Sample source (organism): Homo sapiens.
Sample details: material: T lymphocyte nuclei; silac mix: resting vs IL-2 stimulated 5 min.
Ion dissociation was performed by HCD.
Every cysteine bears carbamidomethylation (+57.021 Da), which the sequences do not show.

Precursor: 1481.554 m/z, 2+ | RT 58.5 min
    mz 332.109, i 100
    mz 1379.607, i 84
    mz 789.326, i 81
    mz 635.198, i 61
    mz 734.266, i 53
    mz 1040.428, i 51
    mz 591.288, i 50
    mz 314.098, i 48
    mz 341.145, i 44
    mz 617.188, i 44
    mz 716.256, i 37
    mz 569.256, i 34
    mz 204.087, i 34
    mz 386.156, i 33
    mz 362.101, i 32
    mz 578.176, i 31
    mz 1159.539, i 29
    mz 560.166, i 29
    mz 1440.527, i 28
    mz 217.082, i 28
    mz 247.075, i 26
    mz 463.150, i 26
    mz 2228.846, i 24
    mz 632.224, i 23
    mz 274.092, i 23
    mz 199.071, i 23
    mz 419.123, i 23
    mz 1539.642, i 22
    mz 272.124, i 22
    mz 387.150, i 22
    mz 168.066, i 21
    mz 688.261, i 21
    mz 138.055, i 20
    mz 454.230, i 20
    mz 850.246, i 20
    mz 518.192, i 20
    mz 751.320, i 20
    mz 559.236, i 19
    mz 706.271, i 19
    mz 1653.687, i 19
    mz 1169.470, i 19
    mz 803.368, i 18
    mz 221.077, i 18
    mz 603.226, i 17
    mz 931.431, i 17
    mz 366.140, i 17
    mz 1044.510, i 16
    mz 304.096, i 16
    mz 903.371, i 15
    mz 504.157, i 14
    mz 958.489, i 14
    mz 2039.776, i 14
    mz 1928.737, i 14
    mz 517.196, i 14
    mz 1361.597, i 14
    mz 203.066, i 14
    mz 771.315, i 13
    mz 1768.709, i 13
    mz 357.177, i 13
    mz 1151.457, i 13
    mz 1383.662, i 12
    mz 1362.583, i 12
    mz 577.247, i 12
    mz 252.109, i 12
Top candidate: DTDMDGVGDQCDNCPLEHNPDQLDSD
How sure: 99%
Formula: C114H172N34O53S3; Theoretical neutral mass: 2961.0971 Da; Bond coverage: 17 of 25; Taxon: Homo sapiens; Order not fixed by the main ion series: D1-T2, G8-Q10, P15-L16, P20-D21, Q22-D24, S25-D26
Peaks accounted for: y2 = 221.08 | y5 = 577.25 | y7 = 789.33 | y8 = 903.37 | y9 = 1040.43 | y10 = 1169.47 | y12 = 1379.61 | y13 = 1539.64 | y14 = 1653.69 | y15 = 1768.71 | y16 = 1928.74 | y19 = 2228.85 | b2 = 217.08 | b3 = 332.11 | b4 = 463.15 | b5 = 578.18 | b6 = 635.20 | b7 = 734.27 | y2-H2O = 203.07 | y5-H2O = 559.24 | y7-H2O = 771.32 | y10-H2O = 1151.46 | y12-H2O = 1361.60 | y12-NH3 = 1362.58 | y17-NH3 = 2039.78 | b2-H2O = 199.07 | b3-H2O = 314.10 | b5-H2O = 560.17 | b6-H2O = 617.19 | b7-H2O = 716.26 | a7 = 706.27 | internal DM = 247.08 | internal HN = 252.11 | internal DGV = 272.12 | internal MDG = 304.10 | internal PDQ = 341.15 | internal DQL = 357.18 | internal DMD = 362.10 | internal DMDG = 419.12 | internal PDQL = 454.23 | internal PDQLD = 569.26 | internal PLEHN = 591.29